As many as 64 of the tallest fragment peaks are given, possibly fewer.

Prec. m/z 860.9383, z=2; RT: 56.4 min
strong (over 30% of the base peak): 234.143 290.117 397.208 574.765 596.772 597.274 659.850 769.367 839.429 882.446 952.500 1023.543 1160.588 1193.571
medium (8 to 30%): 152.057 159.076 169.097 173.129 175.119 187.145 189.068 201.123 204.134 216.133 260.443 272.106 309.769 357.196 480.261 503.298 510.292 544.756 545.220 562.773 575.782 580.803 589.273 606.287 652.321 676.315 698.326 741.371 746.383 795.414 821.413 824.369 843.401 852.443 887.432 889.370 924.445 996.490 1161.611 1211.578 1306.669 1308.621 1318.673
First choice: MGTIGTHAINQSLYSK
Estimated probability: 0.99
Mods: none
Chemical formula: C74H121N21O24S
Calculated monoisotopic mass: 1719.8614 Da
Precursor mass error: +0.4 ppm
Share of listed intensity explained: 62%
Cleavages seen: 13 of 15
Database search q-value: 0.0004
Protein: Extra-cytoplasmic Solute Receptor (bug, Q1LH33)
Residues: 102-117
Protein's organism: Cupriavidus metallidurans
Precursor neutral mass: 1719.862 Da
Stretches of unproven order: G5-T6, S15-K16
Fragment ions:
234.14 y2
397.21 y3
510.29 y4
839.43 y7
952.50 y8
1023.54 y9
1160.59 y10
580.80 y10(2+)
1318.67 y12
659.85 y12(2+)
795.41 y15(2+)
189.07 b2
290.12 b3
698.33 b7
769.37 b8
882.45 b9
996.49 b10
562.77 b11(2+)
1211.58 b12
606.29 b12(2+)
216.13 y2-H2O
821.41 y7-H2O
272.11 b3-H2O
1193.57 b12-H2O
1306.67 b13-H2O
741.37 a8
159.08 internal GT
173.13 internal SL-CO
201.12 internal SL

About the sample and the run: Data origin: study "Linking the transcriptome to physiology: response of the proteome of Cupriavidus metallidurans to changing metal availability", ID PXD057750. Source species: Cupriavidus metallidurans CH34. Recorded for this sample: medium: Tris-buffered mineral salt medium with sodium gluconate. The proteins had been digested by trypsin. Fragment spectra were generated by HCD and measured on Orbitrap Exploris 480.